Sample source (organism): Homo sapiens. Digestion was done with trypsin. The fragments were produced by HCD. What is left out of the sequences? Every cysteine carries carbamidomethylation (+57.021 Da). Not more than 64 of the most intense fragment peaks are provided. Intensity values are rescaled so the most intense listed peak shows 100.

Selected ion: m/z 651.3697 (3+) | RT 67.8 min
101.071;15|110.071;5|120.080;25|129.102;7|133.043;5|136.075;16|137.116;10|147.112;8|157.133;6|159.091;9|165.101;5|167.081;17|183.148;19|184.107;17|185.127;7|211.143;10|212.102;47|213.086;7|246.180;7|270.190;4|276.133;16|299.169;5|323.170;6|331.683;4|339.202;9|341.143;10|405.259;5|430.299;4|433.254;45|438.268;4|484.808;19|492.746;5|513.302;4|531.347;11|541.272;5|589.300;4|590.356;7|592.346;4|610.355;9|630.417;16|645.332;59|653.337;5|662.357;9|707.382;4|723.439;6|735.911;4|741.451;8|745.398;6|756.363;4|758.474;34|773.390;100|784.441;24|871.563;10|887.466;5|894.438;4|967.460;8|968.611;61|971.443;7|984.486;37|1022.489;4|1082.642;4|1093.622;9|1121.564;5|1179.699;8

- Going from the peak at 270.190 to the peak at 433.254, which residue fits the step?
  The difference is 163.064, which corresponds to tyrosine (Y), residue mass 163.063.

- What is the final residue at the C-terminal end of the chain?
  The residue is lysine (K).

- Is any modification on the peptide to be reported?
  Modifications to report: none.

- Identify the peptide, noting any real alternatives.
  #1 RLYPDQPNPLQVTAIVK [99%]

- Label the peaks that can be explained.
  147.11 = y1 | 246.18 = y2 | 430.30 = y4 | 531.35 = y5 | 630.42 = y6 | 758.47 = y7 | 871.56 = y8 | 968.61 = y9 | 484.81 = y9^2 | 1082.64 = y10 | 1179.70 = y11 | 590.36 = y11^2 | 270.19 = b2 | 433.25 = b3 | 645.33 = b5 | 323.17 = b5^2 | 773.39 = b6 | 984.49 = b8 | 492.75 = b8^2 | 541.27 = b9^2 | 129.10 = y1-18 | 741.45 = y7-17 | 756.36 = b6-17 | 967.46 = b8-17 | 589.30 = b10-17^2 | 405.26 = a3 | 745.40 = a6 | 157.13 = int AI-28 | 183.15 = int PL-28 | 184.11 = int PN-28 | 185.13 = int AI | 211.14 = int PL | 212.10 = int PN | 213.09 = int PD | 339.20 = int PLQ | 341.14 = int PDQ | 438.27 = int PLQV | 610.36 = int PLQVTA | 101.07 = Imm-Q | 136.08 = Imm-Y